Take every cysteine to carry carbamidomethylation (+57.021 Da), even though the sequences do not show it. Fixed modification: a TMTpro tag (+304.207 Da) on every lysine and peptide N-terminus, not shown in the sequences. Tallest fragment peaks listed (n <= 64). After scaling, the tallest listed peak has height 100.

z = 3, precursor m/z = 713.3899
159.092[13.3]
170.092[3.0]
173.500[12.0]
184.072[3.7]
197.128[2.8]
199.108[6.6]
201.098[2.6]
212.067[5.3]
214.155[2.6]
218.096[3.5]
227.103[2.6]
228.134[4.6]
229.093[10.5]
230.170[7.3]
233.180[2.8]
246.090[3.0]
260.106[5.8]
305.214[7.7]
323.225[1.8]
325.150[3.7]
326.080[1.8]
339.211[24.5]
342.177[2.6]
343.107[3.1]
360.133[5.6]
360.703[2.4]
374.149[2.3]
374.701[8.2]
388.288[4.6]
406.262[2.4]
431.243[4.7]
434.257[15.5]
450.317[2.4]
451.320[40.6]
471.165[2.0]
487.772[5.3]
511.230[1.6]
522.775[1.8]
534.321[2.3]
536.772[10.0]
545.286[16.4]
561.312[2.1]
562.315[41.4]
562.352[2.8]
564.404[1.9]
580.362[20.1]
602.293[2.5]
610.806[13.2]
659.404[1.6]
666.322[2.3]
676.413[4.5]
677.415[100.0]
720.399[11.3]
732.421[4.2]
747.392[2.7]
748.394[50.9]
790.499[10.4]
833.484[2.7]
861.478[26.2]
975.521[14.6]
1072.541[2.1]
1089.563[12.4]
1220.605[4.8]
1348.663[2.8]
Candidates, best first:
1. EQWLNNMQIPEK, confident, 99%
Mods: only the fixed ones; Precursor error: -0.4 ppm; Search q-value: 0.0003; Species: Rattus norvegicus
Peak labels: 677.415 -> y3; 748.394 -> b3; 562.315 -> b2; 451.320 -> y1; 861.478 -> b4; 339.211 -> y3++; 580.362 -> y2; 545.286 -> b2-NH3; 434.257 -> b1; 975.521 -> b5; 159.092 -> Imm-W; 1089.563 -> b6; 720.399 -> a3; 229.093 -> internal-NN; 790.499 -> y4; 305.214 -> whole tag; 199.108 -> internal-PE-CO; 260.106 -> internal-MQ; 360.133 -> internal-NNM; 1220.605 -> b7; 228.134 -> internal-LN; 218.096 -> internal-NM-CO; 246.090 -> internal-NM; 562.352 -> y2-H2O; 1348.663 -> b8; 833.484 -> a4; 342.177 -> internal-LNN; 201.098 -> internal-NN-CO; 227.103 -> internal-PE; 406.262 -> a1; 534.321 -> a2; 374.149 -> internal-NMQ; 1072.541 -> b6-NH3; 659.404 -> y3-H2O

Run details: The sample originates from Rattus norvegicus. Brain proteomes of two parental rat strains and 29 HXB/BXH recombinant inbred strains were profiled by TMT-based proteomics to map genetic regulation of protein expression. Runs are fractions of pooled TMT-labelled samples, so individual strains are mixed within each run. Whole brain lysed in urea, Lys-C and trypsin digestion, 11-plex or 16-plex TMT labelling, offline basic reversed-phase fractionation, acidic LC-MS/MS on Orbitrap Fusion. The sample: material: whole brain. Proteolysis: trypsin. MS/MS on Orbitrap Fusion, fragmentation by HCD.